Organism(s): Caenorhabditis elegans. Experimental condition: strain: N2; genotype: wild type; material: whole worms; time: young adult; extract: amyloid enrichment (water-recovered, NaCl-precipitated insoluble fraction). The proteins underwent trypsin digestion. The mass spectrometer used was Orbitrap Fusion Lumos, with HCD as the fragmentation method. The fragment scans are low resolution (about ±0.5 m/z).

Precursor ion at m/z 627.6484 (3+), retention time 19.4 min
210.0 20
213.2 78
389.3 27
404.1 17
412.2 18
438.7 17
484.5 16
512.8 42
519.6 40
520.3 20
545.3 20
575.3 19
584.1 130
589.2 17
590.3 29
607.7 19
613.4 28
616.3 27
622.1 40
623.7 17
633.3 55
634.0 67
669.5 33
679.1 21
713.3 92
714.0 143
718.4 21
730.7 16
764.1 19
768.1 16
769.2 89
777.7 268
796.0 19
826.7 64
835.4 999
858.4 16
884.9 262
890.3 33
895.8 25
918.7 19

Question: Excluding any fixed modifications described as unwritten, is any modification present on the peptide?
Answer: Yes, as follows: carbamidomethylation on C5.

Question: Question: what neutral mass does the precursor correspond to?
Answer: Taking the proton mass 1.00728 off the m/z and then multiplying by 3 gives 1879.923 Da.

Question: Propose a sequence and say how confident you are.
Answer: IVDQC(+57.02)VQYGTGRDTLR
Posterior probability: 0.99

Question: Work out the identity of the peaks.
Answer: 389.3 y3, 584.1 y10^2, 633.3 y11^2, 713.3 y12^2, 777.7 y13^2, 835.4 y14^2, 590.3 y15^3, 213.2 b2, 616.3 b5

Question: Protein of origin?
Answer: Calcium-transporting ATPase (sca-1, G5EEK8), residues 546 to 561.

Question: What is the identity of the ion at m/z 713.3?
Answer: m/z 713.3 is y12^2: the last 12 residues (CVQYGTGRDTLR), charge 2+.